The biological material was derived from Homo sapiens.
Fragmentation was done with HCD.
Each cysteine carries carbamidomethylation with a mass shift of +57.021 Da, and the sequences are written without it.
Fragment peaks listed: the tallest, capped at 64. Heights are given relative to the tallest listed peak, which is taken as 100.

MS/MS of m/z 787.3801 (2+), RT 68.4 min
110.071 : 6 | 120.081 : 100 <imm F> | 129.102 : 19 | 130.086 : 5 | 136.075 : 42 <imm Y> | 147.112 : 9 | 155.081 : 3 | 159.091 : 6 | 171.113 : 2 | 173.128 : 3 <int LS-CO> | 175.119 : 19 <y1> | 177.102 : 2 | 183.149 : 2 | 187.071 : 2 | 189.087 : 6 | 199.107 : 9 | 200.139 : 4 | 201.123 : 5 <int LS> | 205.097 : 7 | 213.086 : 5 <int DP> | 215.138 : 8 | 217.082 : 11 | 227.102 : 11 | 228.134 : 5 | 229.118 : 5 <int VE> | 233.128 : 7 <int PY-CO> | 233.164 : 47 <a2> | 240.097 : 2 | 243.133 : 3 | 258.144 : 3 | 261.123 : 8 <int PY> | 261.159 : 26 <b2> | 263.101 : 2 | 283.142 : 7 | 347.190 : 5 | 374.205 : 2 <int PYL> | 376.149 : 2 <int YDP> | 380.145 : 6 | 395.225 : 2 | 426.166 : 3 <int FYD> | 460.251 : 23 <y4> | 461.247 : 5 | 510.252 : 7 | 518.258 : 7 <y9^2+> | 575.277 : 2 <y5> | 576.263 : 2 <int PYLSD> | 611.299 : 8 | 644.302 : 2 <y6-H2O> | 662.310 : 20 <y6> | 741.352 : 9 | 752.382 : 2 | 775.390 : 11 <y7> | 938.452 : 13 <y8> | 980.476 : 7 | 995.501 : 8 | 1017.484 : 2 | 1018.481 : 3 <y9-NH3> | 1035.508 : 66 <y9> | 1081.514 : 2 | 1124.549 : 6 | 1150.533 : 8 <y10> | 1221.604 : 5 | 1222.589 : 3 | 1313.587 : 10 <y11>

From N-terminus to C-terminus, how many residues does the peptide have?
13 residues in total.

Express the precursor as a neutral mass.
1572.746 Da. Working: subtract the proton mass 1.00728 from the m/z, then multiply by 2.

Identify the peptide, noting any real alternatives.
LFYDPYLSDGVER
Estimated probability: 0.99

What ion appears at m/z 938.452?
The signal at m/z 938.452 is annotated y8: the last 8 residues (YLSDGVER), charge 1+.

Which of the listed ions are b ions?
b2.